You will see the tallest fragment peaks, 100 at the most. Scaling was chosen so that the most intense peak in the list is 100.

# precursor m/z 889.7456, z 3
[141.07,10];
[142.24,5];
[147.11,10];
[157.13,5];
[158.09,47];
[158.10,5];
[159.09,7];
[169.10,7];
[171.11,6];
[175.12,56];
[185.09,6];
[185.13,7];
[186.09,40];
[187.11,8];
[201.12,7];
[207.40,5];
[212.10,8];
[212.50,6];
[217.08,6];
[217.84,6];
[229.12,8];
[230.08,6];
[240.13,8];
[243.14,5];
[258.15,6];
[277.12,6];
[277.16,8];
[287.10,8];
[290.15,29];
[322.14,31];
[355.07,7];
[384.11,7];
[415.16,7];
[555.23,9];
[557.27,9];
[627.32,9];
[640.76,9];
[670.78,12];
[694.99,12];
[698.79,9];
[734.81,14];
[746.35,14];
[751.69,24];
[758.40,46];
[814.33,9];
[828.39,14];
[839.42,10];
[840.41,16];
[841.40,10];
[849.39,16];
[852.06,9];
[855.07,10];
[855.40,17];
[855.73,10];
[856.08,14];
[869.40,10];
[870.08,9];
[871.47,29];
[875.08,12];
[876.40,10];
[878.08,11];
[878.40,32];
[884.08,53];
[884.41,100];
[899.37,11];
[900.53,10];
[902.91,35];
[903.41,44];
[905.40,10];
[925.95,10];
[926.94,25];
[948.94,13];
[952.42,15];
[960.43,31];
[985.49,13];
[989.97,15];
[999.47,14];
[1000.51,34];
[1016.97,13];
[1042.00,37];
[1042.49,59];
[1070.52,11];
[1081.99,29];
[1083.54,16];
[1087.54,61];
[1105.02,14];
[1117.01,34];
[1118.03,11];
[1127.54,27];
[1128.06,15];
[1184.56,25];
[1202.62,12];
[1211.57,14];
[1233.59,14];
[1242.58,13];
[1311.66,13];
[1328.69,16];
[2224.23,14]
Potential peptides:
1. NANDGISVAQTTEGALSEINNNLQR plus a calcium ion in place of two protons (+37.947 Da), site not determined 90%
Protein: Flagellin (fliC, P04949)
Protein positions: 67-91
Organism: Escherichia coli
Measured neutral mass: 2666.215 Da
Ions assigned:
* 158.09 = a2
* 175.12 = y1
* 186.09 = b2
* 240.13 = GIS-H2O internal
* 258.15 = GIS internal
* 287.10 = NDG internal
* 415.16 = b4
* 627.32 = y5-NH3
* 758.40 = y6
* 849.39 = y15(2+)
* 871.47 = y7
* 884.08 = prec-NH3(3+)
* 884.41 = prec-NH3(3+) M+1
* 948.94 = y17(2+)
* 989.97 = y18-NH3(2+)
* 1000.51 = y8
* 1042.00 = y19(2+)
* 1070.52 = y9-NH3
* 1087.54 = y9
* 1118.03 = y21-H2O(2+)
* 1184.56 = y22(2+)
* 1311.66 = y12-NH3
* 1328.69 = y12

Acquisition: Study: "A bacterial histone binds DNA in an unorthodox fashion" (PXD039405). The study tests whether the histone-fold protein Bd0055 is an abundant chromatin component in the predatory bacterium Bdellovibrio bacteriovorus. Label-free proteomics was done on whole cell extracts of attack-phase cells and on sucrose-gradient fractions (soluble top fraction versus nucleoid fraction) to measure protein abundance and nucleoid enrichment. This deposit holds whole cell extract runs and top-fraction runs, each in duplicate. Sample conditions: organism: Bdellovibrio bacteriovorus; material: cells; extract: whole cell extract; method: Q Exactive, HCD, 120 min gradient. Proteins were subjected to digestion with trypsin. Fragmentation: HCD.